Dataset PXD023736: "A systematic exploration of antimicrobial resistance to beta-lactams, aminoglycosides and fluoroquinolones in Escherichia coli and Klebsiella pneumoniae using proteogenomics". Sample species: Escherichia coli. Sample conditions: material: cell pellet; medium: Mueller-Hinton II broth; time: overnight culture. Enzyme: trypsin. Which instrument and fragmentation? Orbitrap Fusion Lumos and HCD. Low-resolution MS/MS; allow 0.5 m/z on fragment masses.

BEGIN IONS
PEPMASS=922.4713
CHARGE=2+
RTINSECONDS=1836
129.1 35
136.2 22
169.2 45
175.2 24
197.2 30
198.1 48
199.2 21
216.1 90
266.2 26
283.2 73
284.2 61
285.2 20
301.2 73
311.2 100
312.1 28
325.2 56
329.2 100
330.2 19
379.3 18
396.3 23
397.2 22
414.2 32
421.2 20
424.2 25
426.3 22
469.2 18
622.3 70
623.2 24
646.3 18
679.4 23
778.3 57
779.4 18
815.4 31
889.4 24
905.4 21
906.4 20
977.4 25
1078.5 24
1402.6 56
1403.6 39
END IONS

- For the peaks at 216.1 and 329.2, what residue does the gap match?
  The difference is 113.1, which corresponds to leucine or isoleucine (L/I), residue mass 113.1.

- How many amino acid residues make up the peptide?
  The peptide is 18 residues long.

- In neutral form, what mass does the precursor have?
  By the relation M = (m/z − 1.00728) × 2, M is 1842.928 Da.

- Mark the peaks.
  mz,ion
421.2,y3
622.3,y5
778.3,y7
906.4,y8
977.4,y9
1078.5,y10
1402.6,y13
815.4,y15++
216.1,b3
329.2,b4
129.1,y1-H2O
889.4,y8-NH3
198.1,b3-H2O
311.2,b4-H2O
424.2,b5-H2O
301.2,a4
414.2,a5
623.2,y5 13C
779.4,y7 13C
1403.6,y13 13C

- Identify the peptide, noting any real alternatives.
  GGTLIPVQTAQGVSNNC[+57.0215]K
Reliability: secure, 99%

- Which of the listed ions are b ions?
  b3 and b4.

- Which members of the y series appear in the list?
  y3, y5, y7, y8, y9, y10, y13 and y15.

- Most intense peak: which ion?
  m/z 329.2 is b4: the first 4 residues (GGTL), charge 1+.

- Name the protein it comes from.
  Uncharacterized protein YoaF (yoaF, P64493), residues 45 to 62.